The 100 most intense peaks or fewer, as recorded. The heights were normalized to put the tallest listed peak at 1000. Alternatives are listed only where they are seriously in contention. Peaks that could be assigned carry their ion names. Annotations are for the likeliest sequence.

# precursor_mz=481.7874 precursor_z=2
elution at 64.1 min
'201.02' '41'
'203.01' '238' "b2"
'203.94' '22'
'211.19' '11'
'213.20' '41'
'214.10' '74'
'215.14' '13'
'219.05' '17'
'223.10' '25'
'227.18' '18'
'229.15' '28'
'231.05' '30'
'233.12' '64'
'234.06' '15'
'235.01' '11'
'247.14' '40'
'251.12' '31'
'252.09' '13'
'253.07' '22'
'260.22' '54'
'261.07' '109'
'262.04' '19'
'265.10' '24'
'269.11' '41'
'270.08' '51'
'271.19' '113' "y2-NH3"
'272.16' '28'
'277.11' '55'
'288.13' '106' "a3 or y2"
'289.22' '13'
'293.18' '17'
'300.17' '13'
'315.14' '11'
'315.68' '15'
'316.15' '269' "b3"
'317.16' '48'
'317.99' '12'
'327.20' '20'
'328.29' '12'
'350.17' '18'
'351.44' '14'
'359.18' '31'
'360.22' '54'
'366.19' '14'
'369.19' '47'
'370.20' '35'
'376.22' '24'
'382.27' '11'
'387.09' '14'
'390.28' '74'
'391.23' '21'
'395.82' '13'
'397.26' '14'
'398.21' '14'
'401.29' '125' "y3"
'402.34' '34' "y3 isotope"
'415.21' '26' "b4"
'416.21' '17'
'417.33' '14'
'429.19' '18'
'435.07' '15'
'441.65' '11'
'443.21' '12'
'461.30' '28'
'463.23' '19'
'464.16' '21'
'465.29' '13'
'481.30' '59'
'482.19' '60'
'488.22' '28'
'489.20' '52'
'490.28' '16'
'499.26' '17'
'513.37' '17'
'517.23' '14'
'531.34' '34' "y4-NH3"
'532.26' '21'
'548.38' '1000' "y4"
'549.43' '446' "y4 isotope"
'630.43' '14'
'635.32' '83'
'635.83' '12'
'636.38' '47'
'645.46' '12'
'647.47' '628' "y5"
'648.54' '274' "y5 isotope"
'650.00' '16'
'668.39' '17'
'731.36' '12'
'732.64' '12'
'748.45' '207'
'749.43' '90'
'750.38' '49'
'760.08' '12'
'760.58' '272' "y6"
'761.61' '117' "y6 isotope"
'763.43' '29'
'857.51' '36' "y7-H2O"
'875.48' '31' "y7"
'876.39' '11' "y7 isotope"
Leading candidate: SDLVFIIR (99%)
Elemental formula: C45H75N11O12 | Error: +0.6 ppm | Matched intensity: 60% | Cleavages seen: 5 of 7 | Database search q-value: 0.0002 | Measured neutral mass: 961.560 Da

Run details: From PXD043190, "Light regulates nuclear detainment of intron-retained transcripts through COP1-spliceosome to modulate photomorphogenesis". Material from Arabidopsis thaliana was analysed. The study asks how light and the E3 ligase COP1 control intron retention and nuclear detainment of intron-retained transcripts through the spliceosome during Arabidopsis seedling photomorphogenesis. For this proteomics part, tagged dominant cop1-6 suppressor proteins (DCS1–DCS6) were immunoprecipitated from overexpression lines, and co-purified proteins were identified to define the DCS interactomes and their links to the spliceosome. Conditions of this sample: genotype: DCS6 overexpression (YFP tag); treatment: immunoprecipitation bait DCS6 (YFP tag). The digestion used trypsin. Which instrument and fragmentation? Orbitrap Fusion and HCD. Fragment tolerance: 0.5 m/z.